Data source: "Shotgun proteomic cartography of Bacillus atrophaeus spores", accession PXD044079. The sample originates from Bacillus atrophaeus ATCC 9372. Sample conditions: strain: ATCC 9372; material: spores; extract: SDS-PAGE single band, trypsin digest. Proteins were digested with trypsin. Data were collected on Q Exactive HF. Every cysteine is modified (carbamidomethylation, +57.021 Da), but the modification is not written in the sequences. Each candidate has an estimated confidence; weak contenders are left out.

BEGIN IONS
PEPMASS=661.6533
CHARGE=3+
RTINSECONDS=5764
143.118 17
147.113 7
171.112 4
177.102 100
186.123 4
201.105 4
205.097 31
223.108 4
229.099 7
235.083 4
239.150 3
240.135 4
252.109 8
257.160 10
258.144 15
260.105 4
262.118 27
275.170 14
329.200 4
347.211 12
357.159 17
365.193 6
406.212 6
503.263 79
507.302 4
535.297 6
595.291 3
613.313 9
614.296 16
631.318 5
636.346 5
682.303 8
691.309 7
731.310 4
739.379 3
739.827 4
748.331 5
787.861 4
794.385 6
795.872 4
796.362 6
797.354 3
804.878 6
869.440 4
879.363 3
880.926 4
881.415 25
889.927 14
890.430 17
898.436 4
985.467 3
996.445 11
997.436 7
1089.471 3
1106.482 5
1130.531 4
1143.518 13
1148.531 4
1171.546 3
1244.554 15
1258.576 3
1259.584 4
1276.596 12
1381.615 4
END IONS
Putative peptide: GFGILNHTFDSYQPMQK
Posterior probability: 99%
Modified residues: none; Formula: C90H131N23O26S; Theoretical neutral mass: 1981.9356 Da; Mass error: +1.2 ppm; Matched intensity: 81%; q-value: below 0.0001; Protein match: Large ribosomal subunit assembly factor BipA (bipA, A0ABM5LW21); Observed mass: 1981.938 Da; Order taken from the database: G1-F2
Fragment assignments: 143.118 (GI-CO internal), 147.113 (y1), 171.112 (GI internal), 177.102 (a2), 201.105 (PM-CO internal), 205.097 (b2), 229.099 (PM internal), 252.109 (NH internal), 257.160 (y2-H2O), 258.144 (y2-NH3), 260.105 (MQ internal), 262.118 (b3), 275.170 (y2), 357.159 (QPM internal), 365.193 (LNH internal), 406.212 (y3), 503.263 (y4), 595.291 (b11^2), 614.296 (y5-NH3), 631.318 (y5), 682.303 (y11-H2O^2), 691.309 (y11^2), 739.379 (b7), 739.827 (y12-NH3^2), 748.331 (y12^2), 794.385 (y6), 795.872 (y13-H2O^2), 796.362 (y13-NH3^2), 804.878 (y13^2), 880.926 (y15-H2O^2), 881.415 (y7), 889.927 (y15^2), 890.430 (y15^2 iso1), 996.445 (y8), 1143.518 (y9), 1171.546 (b11-H2O), 1244.554 (y10), 1381.615 (y11)